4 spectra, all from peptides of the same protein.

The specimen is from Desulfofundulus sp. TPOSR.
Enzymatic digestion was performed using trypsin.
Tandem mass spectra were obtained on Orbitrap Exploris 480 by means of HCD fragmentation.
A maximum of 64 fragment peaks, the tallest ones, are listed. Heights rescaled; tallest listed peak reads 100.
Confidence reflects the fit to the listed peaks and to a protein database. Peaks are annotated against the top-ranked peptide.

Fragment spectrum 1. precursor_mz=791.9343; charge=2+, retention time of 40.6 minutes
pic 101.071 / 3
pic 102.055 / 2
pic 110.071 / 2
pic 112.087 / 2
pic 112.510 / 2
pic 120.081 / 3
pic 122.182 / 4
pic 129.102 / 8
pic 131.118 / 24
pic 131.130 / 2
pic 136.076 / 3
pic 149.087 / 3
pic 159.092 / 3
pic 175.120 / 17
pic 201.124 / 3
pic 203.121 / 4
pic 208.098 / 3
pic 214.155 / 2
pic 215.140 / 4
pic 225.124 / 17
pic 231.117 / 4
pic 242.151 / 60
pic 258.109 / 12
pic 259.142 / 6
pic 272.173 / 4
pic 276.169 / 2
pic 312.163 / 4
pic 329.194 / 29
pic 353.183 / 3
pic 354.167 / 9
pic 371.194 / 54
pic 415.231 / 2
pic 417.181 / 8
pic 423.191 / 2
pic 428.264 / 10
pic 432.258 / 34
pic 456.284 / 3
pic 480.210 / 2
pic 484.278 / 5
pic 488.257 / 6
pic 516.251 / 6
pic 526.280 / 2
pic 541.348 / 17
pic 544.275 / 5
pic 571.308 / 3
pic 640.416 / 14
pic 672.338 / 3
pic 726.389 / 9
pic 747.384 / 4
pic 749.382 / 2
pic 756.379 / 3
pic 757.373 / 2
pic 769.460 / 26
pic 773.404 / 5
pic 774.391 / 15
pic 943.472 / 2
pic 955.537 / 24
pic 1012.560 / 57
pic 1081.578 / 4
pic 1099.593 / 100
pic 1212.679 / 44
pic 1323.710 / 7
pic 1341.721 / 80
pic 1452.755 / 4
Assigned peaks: 1099.593 y10, 1341.721 y12, 242.151 b2, 1012.560 y9, 371.194 b3, 1212.679 y11, 329.194 y3, 769.460 y7, 955.537 y8, 541.348 y5, 175.120 y1, 225.124 b2-NH3, 640.416 y6, 258.109 internal QE, 428.264 y4, 726.389 y13-H2O^2, 354.167 b3-NH3, 1323.710 y12-H2O, 484.278 b4, 1452.755 y13-NH3, 1081.578 y10-H2O, 272.173 y2, 353.183 b3-H2O, 571.308 b5, 101.071 imm(Q), 456.284 a4, 201.124 internal LS, 159.092 imm(W), 102.055 imm(E), 214.155 a2, 112.087 imm(R-NH3)
Best candidate: LQELSGWEVLVGPR - confident, 99%

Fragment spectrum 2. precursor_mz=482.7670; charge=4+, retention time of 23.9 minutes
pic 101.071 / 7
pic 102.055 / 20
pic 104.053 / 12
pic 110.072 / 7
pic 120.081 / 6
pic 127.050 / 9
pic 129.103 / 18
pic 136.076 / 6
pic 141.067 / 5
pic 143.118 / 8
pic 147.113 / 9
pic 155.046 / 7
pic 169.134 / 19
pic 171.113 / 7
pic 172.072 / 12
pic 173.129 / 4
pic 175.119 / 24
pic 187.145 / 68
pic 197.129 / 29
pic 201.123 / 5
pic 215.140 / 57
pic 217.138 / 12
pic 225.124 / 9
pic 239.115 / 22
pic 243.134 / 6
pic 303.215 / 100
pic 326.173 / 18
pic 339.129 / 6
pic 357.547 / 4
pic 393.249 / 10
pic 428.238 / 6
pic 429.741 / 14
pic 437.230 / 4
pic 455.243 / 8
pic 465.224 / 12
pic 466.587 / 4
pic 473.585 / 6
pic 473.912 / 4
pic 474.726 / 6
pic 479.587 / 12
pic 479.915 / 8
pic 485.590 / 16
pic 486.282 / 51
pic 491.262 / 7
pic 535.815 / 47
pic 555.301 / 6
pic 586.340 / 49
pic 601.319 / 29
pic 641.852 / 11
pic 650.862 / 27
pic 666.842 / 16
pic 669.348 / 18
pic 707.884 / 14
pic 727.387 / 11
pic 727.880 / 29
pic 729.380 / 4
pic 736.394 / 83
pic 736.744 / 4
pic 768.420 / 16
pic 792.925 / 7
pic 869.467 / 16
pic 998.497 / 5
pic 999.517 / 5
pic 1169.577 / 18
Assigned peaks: 303.215 y2, 736.394 y12^2, 215.140 a2, 486.282 y7^2, 586.340 y9^2, 535.815 y8^2, 727.880 y12-NH3^2, 650.862 y10^2, 175.119 y1, 102.055 a1, 326.173 b3-H2O, 429.741 y6^2, 707.884 y11^2, 172.072 internal GN, 727.387 y12-H2O^2, 641.852 y10-H2O^2, 225.124 b2-H2O, 143.118 internal LG-CO, 110.072 imm(H), 171.113 internal LG, 491.262 y12^3, 243.134 b2, 120.081 imm(F), 555.301 y4, 201.123 internal TV, 173.129 internal TV-CO, 357.547 y8^3
Best candidate: ELTLGNETVLFRHDKR - confident, 99%

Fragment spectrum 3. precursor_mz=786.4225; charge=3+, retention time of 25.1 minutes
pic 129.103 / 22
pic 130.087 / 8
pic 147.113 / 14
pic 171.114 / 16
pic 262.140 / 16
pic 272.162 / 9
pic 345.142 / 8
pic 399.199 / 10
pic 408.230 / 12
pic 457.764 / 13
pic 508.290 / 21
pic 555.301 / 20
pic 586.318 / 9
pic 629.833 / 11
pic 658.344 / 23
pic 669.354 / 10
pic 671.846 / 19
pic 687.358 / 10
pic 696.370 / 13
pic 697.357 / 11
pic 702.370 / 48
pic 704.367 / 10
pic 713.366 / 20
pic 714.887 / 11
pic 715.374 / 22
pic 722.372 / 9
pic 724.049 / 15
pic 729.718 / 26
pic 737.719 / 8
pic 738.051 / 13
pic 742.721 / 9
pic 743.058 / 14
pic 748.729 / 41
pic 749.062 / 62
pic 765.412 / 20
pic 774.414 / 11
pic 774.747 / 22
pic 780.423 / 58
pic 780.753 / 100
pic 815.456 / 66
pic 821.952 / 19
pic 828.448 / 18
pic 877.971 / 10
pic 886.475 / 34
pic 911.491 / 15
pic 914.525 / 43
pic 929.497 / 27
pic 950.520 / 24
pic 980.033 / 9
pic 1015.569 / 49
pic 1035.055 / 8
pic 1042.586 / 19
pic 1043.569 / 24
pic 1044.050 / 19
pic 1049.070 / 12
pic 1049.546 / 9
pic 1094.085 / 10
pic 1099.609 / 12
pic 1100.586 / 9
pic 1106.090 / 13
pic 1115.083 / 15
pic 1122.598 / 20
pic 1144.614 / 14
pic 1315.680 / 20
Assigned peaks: 780.753 p-NH3^3, 815.456 y6, 749.062 y20^3 M+1, 780.423 p-H2O^3, 1015.569 y8, 702.370 y5, 914.525 y7, 748.729 y20^3, 886.475 y15^2, 929.497 b9, 729.718 y19^3, 950.520 y16^2, 658.344 y11^2, 129.103 y1-H2O, 508.290 y8^2, 555.301 y4, 1122.598 y20^2, 1315.680 y11, 765.412 y13^2, 713.366 b14-H2O^2, 671.846 b13^2, 1042.586 b10, 821.952 y14^2, 828.448 b8, 262.140 y2, 171.114 b2, 911.491 b9-H2O, 1144.614 y9, 147.113 y1, 1106.090 b20^2, 457.764 y7^2, 1099.609 b11, 408.230 y6^2, 714.887 y12^2, 629.833 y10^2, 697.357 b7-H2O, 399.199 y3, 877.971 y15-NH3^2, 1094.085 y19^2, 586.318 b6, 272.162 b3, 722.372 b14^2, 980.033 b18^2, 345.142 internal NET, 130.087 y1-NH3
Best candidate: IGTGEKELTLGNETVLFRHDK - confident, 99%

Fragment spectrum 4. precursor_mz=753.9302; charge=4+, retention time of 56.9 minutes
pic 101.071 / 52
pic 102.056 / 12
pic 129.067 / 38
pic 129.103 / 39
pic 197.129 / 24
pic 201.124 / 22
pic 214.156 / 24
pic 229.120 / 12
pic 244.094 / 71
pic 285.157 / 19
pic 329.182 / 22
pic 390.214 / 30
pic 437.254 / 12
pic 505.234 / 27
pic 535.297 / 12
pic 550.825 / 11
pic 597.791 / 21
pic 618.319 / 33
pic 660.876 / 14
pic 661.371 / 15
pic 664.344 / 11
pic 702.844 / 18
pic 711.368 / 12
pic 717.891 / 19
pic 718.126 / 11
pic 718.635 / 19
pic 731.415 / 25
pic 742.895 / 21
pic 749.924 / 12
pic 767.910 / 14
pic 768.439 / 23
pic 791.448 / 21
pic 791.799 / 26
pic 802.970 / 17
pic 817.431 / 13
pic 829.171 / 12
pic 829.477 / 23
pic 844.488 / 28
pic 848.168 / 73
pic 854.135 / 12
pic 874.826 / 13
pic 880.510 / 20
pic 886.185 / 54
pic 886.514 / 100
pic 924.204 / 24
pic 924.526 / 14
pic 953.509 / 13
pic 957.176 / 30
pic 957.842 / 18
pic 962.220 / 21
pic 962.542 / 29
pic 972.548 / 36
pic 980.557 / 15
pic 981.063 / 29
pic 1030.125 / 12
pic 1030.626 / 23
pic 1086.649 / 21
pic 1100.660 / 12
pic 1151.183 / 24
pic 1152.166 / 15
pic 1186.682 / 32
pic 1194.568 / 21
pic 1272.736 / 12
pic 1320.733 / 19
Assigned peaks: 886.514 y25^3 M+1, 848.168 y24^3, 244.094 b3, 886.185 y25^3, 101.071 a2, 129.067 b2, 972.548 y9, 618.319 y6, 1186.682 y22^2, 390.214 y4, 981.063 y18^2 M+1, 844.488 y8, 505.234 y5, 731.415 y7, 1151.183 y21^2, 1030.626 y19^2 M+1, 201.124 internal DL-CO, 791.448 y22^3, 962.220 y27^3, 1086.649 y20^2, 1320.733 y12, 285.157 internal LNG, 661.371 y12^2 M+1, 980.557 y18^2, 660.876 y12^2, 229.120 internal DL, 1030.125 y19^2, 829.171 y23^3, 1100.660 y10, 102.056 imm(E), 550.825 y10^2
Best candidate: GADLNGLAELVEKVVALGYKQLILDSGAR - confident, 99%

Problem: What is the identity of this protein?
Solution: CO-methylating acetyl-CoA synthase corrinoid iron-sulfur protein large subunit (SAMN02745219_00979, A0A1M6DNA6, Desulfofundulus thermosubterraneus).

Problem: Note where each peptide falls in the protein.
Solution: IGTGEKELTLGNETVLFRHDK (66-86), ELTLGNETVLFRHDKR (72-87), GADLNGLAELVEKVVALGYKQLILDSGAR (208-236), LQELSGWEVLVGPR (417-430).

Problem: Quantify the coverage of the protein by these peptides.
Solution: The sequence coverage is 65 of 445 residues, equal to 15%.